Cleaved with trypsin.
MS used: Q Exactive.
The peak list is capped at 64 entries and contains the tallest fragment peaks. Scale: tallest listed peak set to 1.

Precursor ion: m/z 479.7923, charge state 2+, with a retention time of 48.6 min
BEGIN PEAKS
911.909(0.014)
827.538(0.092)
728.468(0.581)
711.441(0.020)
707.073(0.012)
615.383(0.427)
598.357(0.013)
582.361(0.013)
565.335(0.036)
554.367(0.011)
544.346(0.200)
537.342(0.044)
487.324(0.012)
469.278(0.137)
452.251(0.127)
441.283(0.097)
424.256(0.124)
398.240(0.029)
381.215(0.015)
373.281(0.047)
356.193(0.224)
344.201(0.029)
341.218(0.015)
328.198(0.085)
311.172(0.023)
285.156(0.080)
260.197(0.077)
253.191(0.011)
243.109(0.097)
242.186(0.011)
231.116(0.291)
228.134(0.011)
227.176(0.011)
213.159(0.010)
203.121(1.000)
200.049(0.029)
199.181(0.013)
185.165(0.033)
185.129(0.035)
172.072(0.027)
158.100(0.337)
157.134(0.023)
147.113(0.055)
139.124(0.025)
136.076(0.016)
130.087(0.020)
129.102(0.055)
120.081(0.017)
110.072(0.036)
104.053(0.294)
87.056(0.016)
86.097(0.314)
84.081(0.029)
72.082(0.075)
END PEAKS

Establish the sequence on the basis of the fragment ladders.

Precursor (2+) at m/z 479.7923: neutral mass 957.570 Da.

With water plus a proton (19.018) as the starting point, the y ladder from the C-terminus reads:
y1 147.113: +128.095 = K
y2 260.197: +113.084 = L/I
y3 373.281: +113.084 = L/I
y4 487.324: +114.043 = N
y5 544.346: +57.022 = G
y6 615.383: +71.037 = A
y7 728.468: +113.085 = L/I
y8 827.538: +99.070 = V
From the final y ion to the full peptide (MH+): 131.04 = M

b series | from N-terminus | start H+ (1.007):
b2 231.116: +230.109 = a gap consistent with E + T, or M + V
b3 344.201: +113.085 = L/I

So the match is MVIAGNLLK, and its mass works out to 957.568 Da. The mass differences alone cannot distinguish L from I.

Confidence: almost certain
Fragment annotation: 147.113 -> y1, 260.197 -> y2, 373.281 -> y3, 487.324 -> y4, 544.346 -> y5, 615.383 -> y6, 728.468 -> y7, 827.538 -> y8, 231.116 -> b2, 344.201 -> b3, 129.102 -> y1-H2O, 130.087 -> y1-NH3, 242.186 -> y2-H2O, 598.357 -> y6-NH3, 711.441 -> y7-NH3, 203.121 -> a2, 157.134 -> int(IA-CO), 172.072 -> int(GN), 185.129 -> int(IA), 185.165 -> int(VI-CO), 199.181 -> int(LL-CO), 213.159 -> int(VI), 227.176 -> int(LL), 228.134 -> int(NL), 243.109 -> int(AGN), 285.156 -> int(GNL), 341.218 -> int(NLL), 356.193 -> int(IAGN), 398.240 -> int(GNLL), 72.082 -> V immonium, 84.081 -> K-NH3 immonium, 86.097 -> L/I immonium, 87.056 -> N immonium, 104.053 -> M immonium